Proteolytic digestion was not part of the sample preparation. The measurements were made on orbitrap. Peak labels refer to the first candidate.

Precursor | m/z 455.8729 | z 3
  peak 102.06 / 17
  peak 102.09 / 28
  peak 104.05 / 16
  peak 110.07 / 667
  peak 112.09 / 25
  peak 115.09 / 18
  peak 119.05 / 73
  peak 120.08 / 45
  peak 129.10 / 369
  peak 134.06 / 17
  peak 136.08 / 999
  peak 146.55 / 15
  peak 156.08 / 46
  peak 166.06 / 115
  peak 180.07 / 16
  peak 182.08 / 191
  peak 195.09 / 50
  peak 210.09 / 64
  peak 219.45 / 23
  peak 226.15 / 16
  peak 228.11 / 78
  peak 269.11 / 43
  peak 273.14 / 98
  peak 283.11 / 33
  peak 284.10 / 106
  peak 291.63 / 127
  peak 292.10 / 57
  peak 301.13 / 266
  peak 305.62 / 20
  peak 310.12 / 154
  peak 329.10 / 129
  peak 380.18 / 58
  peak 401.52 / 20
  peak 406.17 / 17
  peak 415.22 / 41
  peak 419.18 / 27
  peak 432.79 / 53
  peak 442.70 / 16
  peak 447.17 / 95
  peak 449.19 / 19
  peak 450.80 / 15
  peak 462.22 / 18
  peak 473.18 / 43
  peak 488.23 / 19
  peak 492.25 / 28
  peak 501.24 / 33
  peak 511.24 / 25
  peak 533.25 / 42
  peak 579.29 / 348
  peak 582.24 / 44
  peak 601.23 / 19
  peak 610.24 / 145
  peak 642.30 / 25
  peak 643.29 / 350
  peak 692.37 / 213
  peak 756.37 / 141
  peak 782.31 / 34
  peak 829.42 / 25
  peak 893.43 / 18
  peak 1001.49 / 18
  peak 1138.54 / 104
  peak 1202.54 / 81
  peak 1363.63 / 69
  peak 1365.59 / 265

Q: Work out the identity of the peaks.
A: y_1 at 182.08 | y_5 at 643.29 | y_6 at 756.37 | y_7 at 893.43 | y_9^2+ at 533.25 | y_10 at 1202.54 | y_10^3+ at 401.52 | b_2 at 301.13 | b_4 at 473.18 | b_5 at 610.24 | b_5^2+ at 305.62 | y_5-CH4SO at 579.29 | y_6-CH4SO at 692.37 | y_9-CH4SO^2+ at 501.24 | y_10-CH4SO at 1138.54 | a_2 at 273.14 | a_5 at 582.24 | int HG at 195.09 | int HGD at 310.12 | int SRAM[+15.9949] at 462.22 | immonium M at 104.05 | immonium H at 110.07 | immonium R-NH3 at 112.09 | immonium Y at 136.08

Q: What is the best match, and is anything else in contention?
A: YHGDHLSRAM[+15.9949]Y [99%]